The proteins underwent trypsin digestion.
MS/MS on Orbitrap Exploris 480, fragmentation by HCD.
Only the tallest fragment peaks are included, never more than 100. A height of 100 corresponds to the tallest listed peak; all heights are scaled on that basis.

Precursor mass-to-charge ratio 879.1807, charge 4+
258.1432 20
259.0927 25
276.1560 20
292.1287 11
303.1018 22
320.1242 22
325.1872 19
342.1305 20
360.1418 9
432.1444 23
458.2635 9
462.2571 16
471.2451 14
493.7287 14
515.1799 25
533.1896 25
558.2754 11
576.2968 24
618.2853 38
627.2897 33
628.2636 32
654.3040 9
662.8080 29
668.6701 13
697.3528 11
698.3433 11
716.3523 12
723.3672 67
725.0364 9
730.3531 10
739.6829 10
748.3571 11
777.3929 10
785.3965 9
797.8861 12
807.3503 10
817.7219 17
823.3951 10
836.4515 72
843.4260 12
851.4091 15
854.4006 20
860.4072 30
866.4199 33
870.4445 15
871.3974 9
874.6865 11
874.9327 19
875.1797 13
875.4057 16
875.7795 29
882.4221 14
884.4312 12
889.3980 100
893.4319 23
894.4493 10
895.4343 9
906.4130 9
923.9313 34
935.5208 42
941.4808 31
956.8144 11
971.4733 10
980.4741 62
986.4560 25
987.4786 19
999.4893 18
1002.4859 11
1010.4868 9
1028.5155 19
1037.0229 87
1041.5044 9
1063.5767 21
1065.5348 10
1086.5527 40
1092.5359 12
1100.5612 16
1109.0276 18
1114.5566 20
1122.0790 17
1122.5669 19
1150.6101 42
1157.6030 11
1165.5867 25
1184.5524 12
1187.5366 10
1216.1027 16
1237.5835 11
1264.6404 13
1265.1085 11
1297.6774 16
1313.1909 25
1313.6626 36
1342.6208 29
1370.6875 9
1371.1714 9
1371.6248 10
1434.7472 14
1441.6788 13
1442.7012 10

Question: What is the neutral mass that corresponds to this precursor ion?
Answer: That works out to 3512.694 Da: (m/z − 1.00728) × 4.

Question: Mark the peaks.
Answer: y2-H2O (258.1432), internal EE (259.0927), y2 (276.1560), b2 (303.1018), internal EET-H2O (342.1305), internal EET (360.1418), b3 (432.1444), internal TIKD (458.2635), y4 (462.2571), b8^2 (493.7287), b4-H2O (515.1799), b4 (533.1896), y5 (576.2968), b11-H2O^2 (627.2897), b5-H2O (628.2636), b12-H2O^2 (662.8080), y6 (723.3672), b19^3 (739.6829), y20^3 (777.3929), y13^2 (797.8861), b21^3 (817.7219), y7 (836.4515), y22^3 (843.4260), b22^3 (860.4072), y14^2 (866.4199), b7-H2O (871.3974), precursor-H2O^4 (874.6865), precursor-NH3^4 (874.9327), precursor-NH3^4 iso1 (875.1797), y23^3 (875.7795), b7 (889.3980), b23^3 (893.4319), y15^2 (923.9313), y8 (935.5208), y25^3 (956.8144), y16-H2O^2 (971.4733), y16^2 (980.4741), b8 (986.4560), y17-NH3^2 (1028.5155), y17^2 (1037.0229), y9 (1063.5767), y18^2 (1086.5527), b19^2 (1109.0276), y19^2 (1122.0790), y10 (1150.6101), y20^2 (1165.5867), b10 (1184.5524), y21^2 (1216.1027), y22^2 (1264.6404), y11 (1297.6774), b12 (1342.6208), y24^2 (1370.6875), y12 (1434.7472), b13 (1441.6788)

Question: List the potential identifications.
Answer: [Acetyl]-MEETIKDPPTSAVLLDHC[Carbamidomethyl]HFSQVIFNSVEK
Match probability: 99%

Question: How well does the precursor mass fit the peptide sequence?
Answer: theoretical_mz=879.1812; error=-0.5 ppm.

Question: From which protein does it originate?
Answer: Calcium-binding and coiled-coil domain-containing protein 2 (CALCOCO2, Q13137), residues 1 to 30.

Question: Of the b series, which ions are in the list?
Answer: b2, b3, b4, b7, b8, b10, b12, b13, b19, b21, b22 and b23.

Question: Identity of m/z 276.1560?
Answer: The peak at m/z 276.1560 is the ion y2, which here means the last 2 residues (EK), charge 1+.